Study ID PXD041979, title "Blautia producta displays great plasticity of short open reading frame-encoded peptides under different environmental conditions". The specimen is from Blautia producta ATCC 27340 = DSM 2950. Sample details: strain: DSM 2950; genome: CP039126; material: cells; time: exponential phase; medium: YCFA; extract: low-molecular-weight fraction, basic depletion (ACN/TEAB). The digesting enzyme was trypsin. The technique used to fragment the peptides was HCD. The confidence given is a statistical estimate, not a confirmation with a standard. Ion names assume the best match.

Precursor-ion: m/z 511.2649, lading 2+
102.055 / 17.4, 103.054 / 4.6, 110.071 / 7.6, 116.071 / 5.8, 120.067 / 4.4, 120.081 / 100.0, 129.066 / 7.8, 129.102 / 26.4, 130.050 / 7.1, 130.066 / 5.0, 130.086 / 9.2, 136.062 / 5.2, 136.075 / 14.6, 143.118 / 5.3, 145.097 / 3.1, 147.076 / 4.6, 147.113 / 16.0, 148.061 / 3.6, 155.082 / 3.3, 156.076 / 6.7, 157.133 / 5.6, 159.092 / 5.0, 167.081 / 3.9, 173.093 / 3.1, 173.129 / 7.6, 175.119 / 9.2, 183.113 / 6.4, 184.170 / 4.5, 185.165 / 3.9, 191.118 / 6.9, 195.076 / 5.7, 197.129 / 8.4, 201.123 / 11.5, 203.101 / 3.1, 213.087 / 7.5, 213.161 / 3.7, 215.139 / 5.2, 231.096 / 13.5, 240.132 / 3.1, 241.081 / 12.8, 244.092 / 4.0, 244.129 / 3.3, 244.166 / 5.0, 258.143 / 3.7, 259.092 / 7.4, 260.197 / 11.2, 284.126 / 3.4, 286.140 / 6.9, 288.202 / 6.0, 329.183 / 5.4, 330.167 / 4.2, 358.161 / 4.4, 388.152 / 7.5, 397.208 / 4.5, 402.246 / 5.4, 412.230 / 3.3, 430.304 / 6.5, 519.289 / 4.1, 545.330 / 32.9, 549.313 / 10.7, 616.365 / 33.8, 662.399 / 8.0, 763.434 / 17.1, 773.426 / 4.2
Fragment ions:
y1 147.113
y2 260.197
y4 430.304
y5 545.330
y6 616.365
y7 763.434
b2 259.092
y1-H2O 129.102
y1-NH3 130.086
b2-H2O 241.081
b3-H2O 388.152
a1 102.055
a2 231.096
int. ADG 244.092
int. DGI 286.140
imm. F 120.081
Sequence: EEFADGILK [99%]
Molecular formula: C46H72N10O16
Theoretical neutral mass: 1020.5128 Da
Cleavages seen: 6 of 8
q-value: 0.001
Protein's organism: Blautia producta
Measured neutral mass: 1020.515 Da